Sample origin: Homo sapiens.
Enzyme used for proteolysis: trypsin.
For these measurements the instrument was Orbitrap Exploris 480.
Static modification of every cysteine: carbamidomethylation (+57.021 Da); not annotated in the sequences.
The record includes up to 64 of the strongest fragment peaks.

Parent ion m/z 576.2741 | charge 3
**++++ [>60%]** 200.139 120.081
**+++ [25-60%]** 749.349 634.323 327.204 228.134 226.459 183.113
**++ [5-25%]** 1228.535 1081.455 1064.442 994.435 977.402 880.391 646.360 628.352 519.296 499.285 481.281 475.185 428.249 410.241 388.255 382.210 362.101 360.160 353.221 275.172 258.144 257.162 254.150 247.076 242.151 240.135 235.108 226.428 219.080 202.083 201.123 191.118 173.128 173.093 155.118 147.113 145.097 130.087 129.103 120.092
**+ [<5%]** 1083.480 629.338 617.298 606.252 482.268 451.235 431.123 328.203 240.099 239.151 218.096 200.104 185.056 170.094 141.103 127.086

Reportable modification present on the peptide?
No, none.

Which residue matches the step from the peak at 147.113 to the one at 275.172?
The step is 128.059; glutamine (Q) has residue mass 128.059 and matches it.

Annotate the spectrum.
120.081: imm. F; 129.103: y1-H2O; 130.087: y1-NH3; 145.097: int. TA-CO; 147.113: y1; 173.093: int. TA; 173.128: int. VT-CO; 183.113: int. VT-H2O; 200.139: a2; 201.123: int. VT; 202.083: int. SN; 219.080: int. MD-CO; 228.134: b2; 235.108: int. FS; 242.151: int. LQ; 247.076: int. MD; 257.162: y2-H2O; 258.144: y2-NH3; 275.172: y2; 327.204: b3; 360.160: int. DML; 362.101: int. MDD; 388.255: y3; 410.241: b4-H2O; 428.249: b4; 475.185: int. DDML; 481.281: b5-H2O; 499.285: b5; 519.296: y4; 606.252: y10-NH3++; 617.298: y5-NH3; 634.323: y5; 646.360: b6; 749.349: y6; 880.391: y7; 977.402: y8-NH3; 994.435: y8; 1064.442: y9-NH3; 1228.535: y10

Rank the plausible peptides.
NLVTAFSNMDDMLQK
Reliability: confident
Lower-ranked matches: none close